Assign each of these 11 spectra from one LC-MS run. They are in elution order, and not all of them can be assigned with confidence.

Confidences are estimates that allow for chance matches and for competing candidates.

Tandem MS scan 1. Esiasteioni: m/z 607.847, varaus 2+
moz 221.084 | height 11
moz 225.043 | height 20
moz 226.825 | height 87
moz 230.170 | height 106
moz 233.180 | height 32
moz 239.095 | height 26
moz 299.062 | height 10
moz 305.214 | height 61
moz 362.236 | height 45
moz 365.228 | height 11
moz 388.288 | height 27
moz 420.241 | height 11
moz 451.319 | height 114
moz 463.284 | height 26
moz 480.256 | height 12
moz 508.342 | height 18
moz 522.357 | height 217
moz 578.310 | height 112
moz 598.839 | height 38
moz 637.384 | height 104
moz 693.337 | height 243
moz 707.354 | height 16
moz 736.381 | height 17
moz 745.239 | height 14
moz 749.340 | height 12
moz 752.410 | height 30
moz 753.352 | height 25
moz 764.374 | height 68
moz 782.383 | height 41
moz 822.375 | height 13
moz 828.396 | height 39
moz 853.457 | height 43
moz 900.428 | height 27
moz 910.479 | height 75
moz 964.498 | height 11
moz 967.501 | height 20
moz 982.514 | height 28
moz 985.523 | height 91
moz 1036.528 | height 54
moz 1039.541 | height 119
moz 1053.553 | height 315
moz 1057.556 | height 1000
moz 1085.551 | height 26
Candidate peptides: no peptide assigned
Precursor neutral mass: 1213.679 Da

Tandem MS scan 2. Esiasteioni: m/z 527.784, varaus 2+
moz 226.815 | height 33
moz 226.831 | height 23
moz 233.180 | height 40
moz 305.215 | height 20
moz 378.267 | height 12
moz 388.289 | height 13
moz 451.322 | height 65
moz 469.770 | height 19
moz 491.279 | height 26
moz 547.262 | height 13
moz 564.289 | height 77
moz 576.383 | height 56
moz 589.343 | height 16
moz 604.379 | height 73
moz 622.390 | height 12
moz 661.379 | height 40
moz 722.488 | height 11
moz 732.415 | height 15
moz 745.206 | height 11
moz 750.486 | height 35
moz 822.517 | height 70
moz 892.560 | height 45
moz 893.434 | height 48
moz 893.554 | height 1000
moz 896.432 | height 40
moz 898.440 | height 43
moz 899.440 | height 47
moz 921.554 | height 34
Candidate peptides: not identified
Precursor neutral mass: 1053.553 Da

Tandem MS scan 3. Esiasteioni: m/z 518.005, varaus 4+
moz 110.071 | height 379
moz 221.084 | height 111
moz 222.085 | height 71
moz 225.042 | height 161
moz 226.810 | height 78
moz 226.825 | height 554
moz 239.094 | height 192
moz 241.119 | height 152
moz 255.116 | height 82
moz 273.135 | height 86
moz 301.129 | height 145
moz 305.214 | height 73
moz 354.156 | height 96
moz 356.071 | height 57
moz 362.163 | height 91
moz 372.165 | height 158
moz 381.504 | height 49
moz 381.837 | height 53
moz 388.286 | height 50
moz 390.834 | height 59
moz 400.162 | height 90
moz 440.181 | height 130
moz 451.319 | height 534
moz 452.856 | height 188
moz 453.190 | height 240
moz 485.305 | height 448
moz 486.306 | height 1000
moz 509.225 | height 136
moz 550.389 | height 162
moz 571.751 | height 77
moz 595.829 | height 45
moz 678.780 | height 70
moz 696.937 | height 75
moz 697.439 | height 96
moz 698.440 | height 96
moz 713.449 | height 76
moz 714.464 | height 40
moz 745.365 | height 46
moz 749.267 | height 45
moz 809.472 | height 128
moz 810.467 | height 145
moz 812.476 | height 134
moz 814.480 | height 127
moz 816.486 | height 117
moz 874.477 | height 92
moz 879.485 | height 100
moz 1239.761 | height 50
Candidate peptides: unidentified
Precursor neutral mass: 2067.991 Da

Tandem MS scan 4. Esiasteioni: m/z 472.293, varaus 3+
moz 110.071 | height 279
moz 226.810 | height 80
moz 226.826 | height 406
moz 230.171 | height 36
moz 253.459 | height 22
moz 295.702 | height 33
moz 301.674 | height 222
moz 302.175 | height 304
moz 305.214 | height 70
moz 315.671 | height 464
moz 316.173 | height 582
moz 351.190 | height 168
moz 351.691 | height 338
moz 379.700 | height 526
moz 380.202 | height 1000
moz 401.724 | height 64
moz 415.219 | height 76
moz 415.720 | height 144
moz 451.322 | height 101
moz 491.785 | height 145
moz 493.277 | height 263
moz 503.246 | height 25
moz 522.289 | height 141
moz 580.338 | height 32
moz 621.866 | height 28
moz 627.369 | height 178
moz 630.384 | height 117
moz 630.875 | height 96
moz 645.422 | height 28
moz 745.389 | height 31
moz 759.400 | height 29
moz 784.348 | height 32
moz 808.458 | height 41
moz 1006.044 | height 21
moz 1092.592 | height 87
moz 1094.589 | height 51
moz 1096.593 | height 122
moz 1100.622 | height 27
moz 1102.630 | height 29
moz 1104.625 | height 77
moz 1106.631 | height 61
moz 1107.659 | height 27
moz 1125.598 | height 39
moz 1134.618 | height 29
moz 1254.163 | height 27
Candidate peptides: none found
Precursor neutral mass: 1413.857 Da

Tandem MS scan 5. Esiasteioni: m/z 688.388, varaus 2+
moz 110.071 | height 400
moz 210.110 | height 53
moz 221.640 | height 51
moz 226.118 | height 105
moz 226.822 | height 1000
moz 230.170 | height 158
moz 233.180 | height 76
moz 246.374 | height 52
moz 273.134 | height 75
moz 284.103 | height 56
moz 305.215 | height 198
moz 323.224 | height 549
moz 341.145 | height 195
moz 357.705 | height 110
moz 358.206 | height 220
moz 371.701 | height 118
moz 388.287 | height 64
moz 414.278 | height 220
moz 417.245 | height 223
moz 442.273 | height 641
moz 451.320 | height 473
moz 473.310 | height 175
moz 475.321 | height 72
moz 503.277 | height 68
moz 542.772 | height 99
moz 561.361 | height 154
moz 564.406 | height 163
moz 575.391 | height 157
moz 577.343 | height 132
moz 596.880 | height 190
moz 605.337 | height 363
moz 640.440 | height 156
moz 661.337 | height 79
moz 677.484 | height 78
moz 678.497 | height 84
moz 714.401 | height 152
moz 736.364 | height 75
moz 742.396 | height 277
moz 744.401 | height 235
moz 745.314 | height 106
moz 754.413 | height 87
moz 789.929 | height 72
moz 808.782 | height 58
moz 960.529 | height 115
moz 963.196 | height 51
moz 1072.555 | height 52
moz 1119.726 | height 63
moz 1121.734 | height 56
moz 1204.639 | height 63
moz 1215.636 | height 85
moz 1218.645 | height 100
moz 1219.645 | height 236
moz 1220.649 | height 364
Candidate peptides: no reliable match
Precursor neutral mass: 1374.761 Da

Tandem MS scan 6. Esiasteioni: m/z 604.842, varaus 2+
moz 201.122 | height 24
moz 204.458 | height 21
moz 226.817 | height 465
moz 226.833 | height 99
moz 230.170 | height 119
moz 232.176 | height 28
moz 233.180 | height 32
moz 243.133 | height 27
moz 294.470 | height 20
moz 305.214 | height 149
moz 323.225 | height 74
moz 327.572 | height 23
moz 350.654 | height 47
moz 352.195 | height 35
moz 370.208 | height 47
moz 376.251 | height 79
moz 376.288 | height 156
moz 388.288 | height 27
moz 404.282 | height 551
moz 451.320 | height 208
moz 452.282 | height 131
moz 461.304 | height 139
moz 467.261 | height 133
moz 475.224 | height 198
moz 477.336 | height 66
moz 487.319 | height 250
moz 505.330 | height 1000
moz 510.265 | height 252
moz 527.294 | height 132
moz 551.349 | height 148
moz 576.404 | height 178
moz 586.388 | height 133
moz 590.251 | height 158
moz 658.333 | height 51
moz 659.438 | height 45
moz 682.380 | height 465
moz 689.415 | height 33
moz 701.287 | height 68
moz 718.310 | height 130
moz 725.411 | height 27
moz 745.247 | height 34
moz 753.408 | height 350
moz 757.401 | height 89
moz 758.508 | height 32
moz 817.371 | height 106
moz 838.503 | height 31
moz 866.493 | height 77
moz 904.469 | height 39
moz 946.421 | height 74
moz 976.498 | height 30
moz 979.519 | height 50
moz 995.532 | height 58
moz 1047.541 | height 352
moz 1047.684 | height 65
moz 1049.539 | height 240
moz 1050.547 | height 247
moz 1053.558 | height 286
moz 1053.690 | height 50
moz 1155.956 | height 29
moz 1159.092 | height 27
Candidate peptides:
* (tmtpro)-FVMPPGTR (confidence 60%)
Precursor neutral mass: 1207.669 Da
Assigned peaks: 510.265 y5-NH3, 305.214 whole tag, 551.349 b2, 527.294 y5, 452.282 b1, 757.401 y7, 658.333 y6

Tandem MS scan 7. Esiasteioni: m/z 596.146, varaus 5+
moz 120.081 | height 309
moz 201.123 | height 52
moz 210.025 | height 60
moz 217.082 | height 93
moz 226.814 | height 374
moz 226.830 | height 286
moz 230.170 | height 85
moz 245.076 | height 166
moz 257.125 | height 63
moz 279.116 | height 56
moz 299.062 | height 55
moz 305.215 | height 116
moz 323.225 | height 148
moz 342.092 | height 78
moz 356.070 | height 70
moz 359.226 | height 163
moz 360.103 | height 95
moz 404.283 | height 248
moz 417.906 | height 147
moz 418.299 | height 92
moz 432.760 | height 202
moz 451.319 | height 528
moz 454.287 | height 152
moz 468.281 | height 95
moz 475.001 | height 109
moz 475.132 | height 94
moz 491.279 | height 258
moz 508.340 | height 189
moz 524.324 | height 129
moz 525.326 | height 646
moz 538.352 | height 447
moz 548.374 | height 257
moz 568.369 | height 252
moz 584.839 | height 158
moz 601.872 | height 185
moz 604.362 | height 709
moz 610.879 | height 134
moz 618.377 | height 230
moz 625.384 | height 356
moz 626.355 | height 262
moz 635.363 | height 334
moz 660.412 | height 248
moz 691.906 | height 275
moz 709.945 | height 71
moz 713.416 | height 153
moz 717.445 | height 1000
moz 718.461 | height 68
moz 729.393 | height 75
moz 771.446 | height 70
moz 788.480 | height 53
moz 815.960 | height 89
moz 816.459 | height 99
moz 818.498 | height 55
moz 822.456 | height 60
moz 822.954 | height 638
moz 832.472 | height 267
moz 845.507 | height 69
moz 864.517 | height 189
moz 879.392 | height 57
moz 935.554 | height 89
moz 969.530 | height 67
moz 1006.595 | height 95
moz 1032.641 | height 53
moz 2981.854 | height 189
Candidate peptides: no peptide assigned
Precursor neutral mass: 2975.694 Da

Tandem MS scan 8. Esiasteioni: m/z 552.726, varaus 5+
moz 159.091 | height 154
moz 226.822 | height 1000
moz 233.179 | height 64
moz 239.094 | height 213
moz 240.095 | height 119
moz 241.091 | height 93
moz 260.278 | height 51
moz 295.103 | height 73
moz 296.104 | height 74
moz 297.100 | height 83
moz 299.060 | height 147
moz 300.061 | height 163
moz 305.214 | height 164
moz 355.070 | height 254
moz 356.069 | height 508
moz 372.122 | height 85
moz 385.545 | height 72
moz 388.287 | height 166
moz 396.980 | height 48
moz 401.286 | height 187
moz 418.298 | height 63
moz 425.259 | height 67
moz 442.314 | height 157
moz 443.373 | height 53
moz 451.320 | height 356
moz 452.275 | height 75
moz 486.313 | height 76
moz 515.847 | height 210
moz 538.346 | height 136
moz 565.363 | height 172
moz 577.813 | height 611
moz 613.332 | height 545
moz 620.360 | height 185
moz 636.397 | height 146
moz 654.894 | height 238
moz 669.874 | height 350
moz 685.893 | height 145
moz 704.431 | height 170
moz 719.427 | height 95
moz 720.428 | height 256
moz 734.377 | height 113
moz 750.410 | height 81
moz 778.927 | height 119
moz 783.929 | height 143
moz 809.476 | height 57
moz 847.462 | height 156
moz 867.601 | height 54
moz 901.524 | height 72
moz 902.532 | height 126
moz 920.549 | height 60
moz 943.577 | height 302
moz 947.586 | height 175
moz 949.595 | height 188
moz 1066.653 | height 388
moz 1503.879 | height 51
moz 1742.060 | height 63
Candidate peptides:
* (tmtpro)-VGGHRLDDAIIDYFK(tmtpro)K(tmtpro) (confidence 98%)
Molecular formula: C108[13C]21H206N26[15N]6O33
Explained intensity: 29%
Backbone bonds with an ion: 8 of 15
Species: Bdellovibrio bacteriovorus
Precursor neutral mass: 2758.594 Da
Assigned peaks: 577.813 b8^2, 613.332 b9^2, 451.320 y1, 669.874 b10^2, 654.894 y5^2, 515.847 y3^2, 305.214 whole tag, 442.314 y2^2, 783.929 b12^2, 385.545 b8^3

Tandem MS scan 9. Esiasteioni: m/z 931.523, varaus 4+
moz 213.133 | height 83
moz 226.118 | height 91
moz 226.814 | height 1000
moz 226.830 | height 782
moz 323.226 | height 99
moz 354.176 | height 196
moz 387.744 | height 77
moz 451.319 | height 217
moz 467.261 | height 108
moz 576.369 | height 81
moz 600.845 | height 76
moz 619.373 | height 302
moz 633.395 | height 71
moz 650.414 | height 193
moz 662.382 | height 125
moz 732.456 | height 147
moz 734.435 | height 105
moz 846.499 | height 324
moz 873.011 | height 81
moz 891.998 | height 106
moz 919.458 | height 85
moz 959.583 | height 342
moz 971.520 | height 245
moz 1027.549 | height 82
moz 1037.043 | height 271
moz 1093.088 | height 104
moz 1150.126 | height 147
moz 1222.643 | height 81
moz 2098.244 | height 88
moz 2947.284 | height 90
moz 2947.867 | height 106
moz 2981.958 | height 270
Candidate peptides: no reliable match
Precursor neutral mass: 3722.063 Da

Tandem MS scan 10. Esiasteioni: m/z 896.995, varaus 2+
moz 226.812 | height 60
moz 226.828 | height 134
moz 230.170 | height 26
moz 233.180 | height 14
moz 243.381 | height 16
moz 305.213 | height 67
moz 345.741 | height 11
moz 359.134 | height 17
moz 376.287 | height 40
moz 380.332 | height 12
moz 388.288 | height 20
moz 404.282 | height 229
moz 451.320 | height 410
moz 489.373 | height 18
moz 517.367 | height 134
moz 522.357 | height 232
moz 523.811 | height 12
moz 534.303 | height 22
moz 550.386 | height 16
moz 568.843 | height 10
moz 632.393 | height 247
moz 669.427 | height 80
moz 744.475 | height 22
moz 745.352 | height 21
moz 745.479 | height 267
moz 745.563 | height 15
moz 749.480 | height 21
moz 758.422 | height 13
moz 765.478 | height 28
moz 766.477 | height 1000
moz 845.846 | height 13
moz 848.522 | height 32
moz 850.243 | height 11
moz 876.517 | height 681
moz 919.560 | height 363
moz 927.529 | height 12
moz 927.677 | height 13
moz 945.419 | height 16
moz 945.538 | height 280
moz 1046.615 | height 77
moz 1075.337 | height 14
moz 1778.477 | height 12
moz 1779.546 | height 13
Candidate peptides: no reliable match
Precursor neutral mass: 1791.975 Da

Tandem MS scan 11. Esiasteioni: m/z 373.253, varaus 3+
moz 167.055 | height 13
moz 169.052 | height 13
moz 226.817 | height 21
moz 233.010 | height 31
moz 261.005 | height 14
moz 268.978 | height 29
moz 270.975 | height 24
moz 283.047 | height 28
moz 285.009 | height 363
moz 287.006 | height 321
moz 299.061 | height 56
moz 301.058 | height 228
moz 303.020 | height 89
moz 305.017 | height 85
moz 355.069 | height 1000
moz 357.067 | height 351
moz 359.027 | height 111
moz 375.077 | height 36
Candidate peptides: not identified
Precursor neutral mass: 1116.737 Da

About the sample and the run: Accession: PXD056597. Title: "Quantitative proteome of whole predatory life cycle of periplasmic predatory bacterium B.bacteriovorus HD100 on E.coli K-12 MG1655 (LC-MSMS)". Species: Bdellovibrio bacteriovorus HD100. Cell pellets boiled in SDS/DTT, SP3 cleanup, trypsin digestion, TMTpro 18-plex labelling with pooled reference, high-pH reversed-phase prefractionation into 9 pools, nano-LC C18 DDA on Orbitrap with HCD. The sample: strain: HD100 and K-12 MG1655; material: cell pellet; genotype: wild type; medium: Ca/HEPES buffer. Cleaved with trypsin. Recorded on Orbitrap Fusion Lumos.